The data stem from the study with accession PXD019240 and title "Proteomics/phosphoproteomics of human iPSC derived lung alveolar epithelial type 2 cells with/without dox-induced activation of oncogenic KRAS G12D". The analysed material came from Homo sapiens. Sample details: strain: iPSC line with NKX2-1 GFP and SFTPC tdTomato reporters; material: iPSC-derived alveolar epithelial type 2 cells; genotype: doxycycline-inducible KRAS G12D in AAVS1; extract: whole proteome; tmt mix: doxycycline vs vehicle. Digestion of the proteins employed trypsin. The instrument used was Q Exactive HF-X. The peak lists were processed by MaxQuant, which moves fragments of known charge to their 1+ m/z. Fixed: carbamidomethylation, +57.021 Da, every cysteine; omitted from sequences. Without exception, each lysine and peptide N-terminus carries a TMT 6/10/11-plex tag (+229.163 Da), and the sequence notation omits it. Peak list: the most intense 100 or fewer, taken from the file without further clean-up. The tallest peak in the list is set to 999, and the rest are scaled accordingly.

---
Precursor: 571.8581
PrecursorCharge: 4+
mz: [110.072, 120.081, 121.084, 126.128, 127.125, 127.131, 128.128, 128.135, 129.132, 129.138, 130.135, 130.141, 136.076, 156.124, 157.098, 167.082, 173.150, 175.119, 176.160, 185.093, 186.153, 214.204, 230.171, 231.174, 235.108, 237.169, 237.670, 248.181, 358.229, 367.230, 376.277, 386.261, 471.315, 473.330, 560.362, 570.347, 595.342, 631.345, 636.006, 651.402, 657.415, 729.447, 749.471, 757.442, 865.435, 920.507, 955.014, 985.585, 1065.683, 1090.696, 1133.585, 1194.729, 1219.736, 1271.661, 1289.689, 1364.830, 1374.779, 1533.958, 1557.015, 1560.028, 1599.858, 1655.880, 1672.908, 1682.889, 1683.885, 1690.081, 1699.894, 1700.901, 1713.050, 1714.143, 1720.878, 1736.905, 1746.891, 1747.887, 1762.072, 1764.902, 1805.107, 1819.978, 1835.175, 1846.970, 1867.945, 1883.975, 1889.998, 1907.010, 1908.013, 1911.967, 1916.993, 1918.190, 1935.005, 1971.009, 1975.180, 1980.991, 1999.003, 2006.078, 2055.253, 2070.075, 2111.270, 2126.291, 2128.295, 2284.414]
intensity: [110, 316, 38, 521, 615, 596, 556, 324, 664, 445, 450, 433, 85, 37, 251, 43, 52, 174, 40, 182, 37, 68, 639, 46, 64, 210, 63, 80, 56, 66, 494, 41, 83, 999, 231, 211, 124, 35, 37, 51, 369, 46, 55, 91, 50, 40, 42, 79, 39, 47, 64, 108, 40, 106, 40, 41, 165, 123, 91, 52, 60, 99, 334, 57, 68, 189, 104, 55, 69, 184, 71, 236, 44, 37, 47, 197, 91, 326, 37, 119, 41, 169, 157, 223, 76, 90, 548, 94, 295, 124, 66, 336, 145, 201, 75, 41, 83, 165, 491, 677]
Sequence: HLDLKEVAIKQFR
Confidence in the match: 0.90
Modified residues: only the fixed ones; Molecular formula: C97[13C]12H181N24[15N]3O25; Calculated monoisotopic mass: 2283.4036 Da; Protein: Atlastin-2 (ATL2, Q8NHH9); Position in protein: 418-430; Taxon: Homo sapiens; Neutral mass: 2283.403 Da; Stretches of unproven order: L4-K5, V7-A8, I9-K10, Q11-F12
Ions assigned:
110.072,H immonium
120.081,F immonium
121.084,F immonium iso1
126.128,reporter ion
127.125,reporter ion
127.131,reporter ion
128.128,reporter ion
128.135,reporter ion
129.132,reporter ion
129.138,reporter ion
130.135,reporter ion
130.141,reporter ion
175.119,y1+
230.171,tag ion
231.174,tag ion iso1
367.230,b1+
595.342,b3+
1065.683,b5+
1090.696,y7+
1194.729,b6+
1219.736,y8+
1364.830,b8+
1690.081,y10+
1805.107,y11+
1835.175,b10+
1918.190,y12+
2284.414,precursor+